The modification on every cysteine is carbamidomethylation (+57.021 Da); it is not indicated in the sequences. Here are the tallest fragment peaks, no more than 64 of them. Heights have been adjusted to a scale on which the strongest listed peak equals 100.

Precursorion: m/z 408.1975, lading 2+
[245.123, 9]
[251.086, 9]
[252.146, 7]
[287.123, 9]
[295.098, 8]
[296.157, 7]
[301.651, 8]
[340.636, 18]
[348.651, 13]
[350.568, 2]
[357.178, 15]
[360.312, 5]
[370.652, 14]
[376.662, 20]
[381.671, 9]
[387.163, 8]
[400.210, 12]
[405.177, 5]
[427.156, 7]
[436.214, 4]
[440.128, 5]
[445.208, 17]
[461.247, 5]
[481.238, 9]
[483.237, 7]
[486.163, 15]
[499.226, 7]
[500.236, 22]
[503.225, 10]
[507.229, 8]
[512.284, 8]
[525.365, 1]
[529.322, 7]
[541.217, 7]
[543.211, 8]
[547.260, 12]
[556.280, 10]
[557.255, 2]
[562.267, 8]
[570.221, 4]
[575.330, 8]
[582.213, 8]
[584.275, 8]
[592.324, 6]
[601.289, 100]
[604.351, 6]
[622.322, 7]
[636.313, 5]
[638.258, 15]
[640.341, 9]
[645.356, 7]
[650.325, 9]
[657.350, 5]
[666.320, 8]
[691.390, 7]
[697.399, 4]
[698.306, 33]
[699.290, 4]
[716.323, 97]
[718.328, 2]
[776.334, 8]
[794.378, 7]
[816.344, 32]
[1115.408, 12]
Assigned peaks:
500.236,y4
601.289,y5 +T
716.323,y6 +D
698.306,y6-H2O
699.290,y6-NH3
Peptide: VDTGMHR (confidence 90%)
PTMs: none; Formula: C32H54N12O11S; Calculated mass: 814.3756 Da; Mass error: +6.0 ppm; Intensity explained: 33%; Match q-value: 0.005; Protein: Alanine racemase (SAMN05444388_101628, A0A1M5GZ36); Protein positions: 584-590; Precursor neutral mass: 814.380 Da; Residues the ladder does not order: G4-R7

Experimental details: The sample under study is from Flavobacterium johnsoniae. The enzyme used for digestion was trypsin. Instrument = timsTOF Pro.